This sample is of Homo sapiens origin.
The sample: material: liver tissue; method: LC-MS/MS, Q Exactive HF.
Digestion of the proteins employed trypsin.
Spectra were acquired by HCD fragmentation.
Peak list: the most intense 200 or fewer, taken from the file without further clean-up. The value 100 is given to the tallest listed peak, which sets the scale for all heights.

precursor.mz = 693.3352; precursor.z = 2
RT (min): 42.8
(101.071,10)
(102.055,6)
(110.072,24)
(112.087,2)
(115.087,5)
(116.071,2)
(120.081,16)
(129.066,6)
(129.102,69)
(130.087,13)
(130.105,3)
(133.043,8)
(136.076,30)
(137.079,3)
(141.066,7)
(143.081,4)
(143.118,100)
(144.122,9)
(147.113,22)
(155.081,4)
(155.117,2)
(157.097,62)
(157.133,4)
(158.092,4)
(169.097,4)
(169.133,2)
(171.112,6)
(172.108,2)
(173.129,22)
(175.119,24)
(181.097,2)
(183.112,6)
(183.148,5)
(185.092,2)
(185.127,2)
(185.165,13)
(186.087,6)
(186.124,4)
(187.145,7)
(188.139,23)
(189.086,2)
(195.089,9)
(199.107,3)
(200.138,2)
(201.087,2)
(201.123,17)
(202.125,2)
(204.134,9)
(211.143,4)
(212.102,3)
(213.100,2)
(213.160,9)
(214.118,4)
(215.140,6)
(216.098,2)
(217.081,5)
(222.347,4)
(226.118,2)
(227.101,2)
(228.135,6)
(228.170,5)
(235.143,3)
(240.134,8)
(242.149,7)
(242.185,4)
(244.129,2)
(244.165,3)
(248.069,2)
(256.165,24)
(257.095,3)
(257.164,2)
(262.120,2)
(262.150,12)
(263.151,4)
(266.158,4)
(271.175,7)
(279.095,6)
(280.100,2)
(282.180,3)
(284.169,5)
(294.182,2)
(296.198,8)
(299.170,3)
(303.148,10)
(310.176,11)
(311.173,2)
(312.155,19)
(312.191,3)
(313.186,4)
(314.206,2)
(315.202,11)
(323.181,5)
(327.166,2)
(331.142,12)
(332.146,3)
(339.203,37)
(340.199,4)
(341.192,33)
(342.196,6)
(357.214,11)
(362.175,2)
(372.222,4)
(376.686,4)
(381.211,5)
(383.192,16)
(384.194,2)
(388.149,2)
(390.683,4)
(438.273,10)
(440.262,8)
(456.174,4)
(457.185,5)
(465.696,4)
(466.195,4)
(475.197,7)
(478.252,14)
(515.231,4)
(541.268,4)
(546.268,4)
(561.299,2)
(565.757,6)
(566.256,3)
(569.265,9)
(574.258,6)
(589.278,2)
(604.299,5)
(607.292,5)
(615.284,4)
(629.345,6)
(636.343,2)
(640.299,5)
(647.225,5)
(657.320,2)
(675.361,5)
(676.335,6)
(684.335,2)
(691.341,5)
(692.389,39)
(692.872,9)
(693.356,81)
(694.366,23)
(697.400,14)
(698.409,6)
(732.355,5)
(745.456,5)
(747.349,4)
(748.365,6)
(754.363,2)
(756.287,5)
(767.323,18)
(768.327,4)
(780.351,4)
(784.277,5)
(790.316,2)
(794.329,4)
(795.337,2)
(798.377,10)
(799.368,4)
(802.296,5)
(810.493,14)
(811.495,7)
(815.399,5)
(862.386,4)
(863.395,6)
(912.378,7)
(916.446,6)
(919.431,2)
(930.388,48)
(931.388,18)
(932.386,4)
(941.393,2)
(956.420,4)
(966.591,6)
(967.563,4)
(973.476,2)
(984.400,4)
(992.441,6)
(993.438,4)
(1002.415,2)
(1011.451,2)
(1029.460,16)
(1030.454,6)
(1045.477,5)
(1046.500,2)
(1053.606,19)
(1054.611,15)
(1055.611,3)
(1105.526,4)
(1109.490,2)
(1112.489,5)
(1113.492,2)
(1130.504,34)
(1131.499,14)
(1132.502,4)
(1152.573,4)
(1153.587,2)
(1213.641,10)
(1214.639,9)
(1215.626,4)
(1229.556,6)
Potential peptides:
#1 (carb)-LVTVYC(cam)EHGHK [firm]
Modifications: carbamylation on the N-terminus and carbamidomethylation on C6
Elemental formula: C60H92N18O18S
Intensity explained: 40%
From protein: 2-oxoadipate dehydrogenase complex component E1 (DHTKD1, Q96HY7)
Residues: 59-69
Peaks accounted for:
a1+	129.102
b1+	157.097
y7+	930.388
b3-H2O+	339.203
y9+	1130.504
y3+	341.192
imm Y	136.076
b2+	256.165
imm H	110.072
y1+	147.113
VT-CO internal	173.129
y6+	767.323
y7+ iso1	931.388
VT internal	201.123
y8+	1029.460
y9+ iso1	1131.499
y4+	478.252
y1-NH3+	130.087
b3+	357.214
b4-H2O+	438.273
HG internal	195.089
imm C(cam)	133.043
y7-H2O+	912.378
y8+ iso1	1030.454
imm E	102.055
y9++	565.757
y3+ iso1	342.196
VT-H2O internal	183.112
b8+	1045.477
y5+	607.292
y2+	284.169
y3-H2O+	323.181
y7-NH3++	457.185
a2+	228.170
y9-H2O+	1112.489
y7++	465.696
y9+ iso2	1132.502
y6+ iso1	768.327
y10++	615.284
y7++ iso1	466.195
y7+ iso2	932.386
y8++	515.231
y2-H2O+	266.158
imm Y iso1	137.079
y9++ iso1	566.256
a1+ iso1	130.105
HGH internal	332.146
y5-H2O+	589.278
precursor-H2O++	684.335
VT internal iso1	202.125
y8-H2O+	1011.451
y9-H2O+ iso1	1113.492